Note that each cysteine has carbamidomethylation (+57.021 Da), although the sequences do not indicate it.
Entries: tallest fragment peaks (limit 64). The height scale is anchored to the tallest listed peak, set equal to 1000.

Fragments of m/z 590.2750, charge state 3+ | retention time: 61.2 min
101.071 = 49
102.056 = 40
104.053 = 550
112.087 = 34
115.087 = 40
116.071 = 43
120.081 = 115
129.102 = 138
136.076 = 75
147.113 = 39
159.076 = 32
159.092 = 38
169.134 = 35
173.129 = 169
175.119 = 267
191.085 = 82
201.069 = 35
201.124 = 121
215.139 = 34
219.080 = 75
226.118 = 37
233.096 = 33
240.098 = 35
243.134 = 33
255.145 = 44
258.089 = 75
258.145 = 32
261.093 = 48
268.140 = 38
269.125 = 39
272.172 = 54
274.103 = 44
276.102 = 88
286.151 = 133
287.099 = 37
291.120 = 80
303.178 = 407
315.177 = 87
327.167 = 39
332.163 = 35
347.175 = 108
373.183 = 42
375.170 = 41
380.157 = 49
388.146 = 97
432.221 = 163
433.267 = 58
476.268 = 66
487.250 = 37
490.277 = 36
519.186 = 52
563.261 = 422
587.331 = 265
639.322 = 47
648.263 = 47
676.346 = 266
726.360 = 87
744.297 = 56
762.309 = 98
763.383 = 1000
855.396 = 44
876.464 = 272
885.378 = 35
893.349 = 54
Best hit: MSGVTGDNMLSLMEQR (0.99)
Modified residues: none | Molecular formula: C70H121N21O26S3 | Calculated monoisotopic mass: 1767.7954 Da | Precursor mass error: +4.4 ppm | Intensity explained: 74% | Bonds covered: 12 of 15 | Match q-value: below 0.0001 | From protein: Small ribosomal subunit protein uS4 (rpsD, A0AA87NLE2) | Precursor neutral mass: 1767.803 Da
Peak annotations:
| m/z | ion |
|---|---|
| 101.071 | Imm-Q |
| 102.056 | Imm-E |
| 104.053 | Imm-M |
| 112.087 | Imm-R-NH3 |
| 159.076 | internal-TG |
| 173.129 | internal-VT-CO |
| 175.119 | y1+ |
| 191.085 | a2+ |
| 201.069 | b2-H2O+ |
| 201.124 | internal-VT |
| 219.080 | b2+ |
| 233.096 | internal-ME-CO |
| 258.089 | b3-H2O+ |
| 258.145 | internal-GVT |
| 261.093 | internal-ME |
| 274.103 | internal-TGD |
| 276.102 | b3+ |
| 286.151 | y2-NH3+ |
| 287.099 | internal-GDN |
| 303.178 | y2+ |
| 332.163 | internal-MLS |
| 347.175 | a4+ |
| 373.183 | y6-H2O++ |
| 375.170 | b4+ |
| 388.146 | internal-TGDN |
| 432.221 | y3+ |
| 563.261 | y4+ |
| 648.263 | b7+ |
| 676.346 | y5+ |
| 744.297 | b8-H2O+ |
| 762.309 | b8+ |
| 763.383 | y6+ |
| 876.464 | y7+ |
| 893.349 | b9+ |

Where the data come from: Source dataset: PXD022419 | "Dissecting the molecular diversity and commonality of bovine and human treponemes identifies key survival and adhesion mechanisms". The sample: material: cell pellet. The protease used was trypsin. Spectrometer: Q Exactive.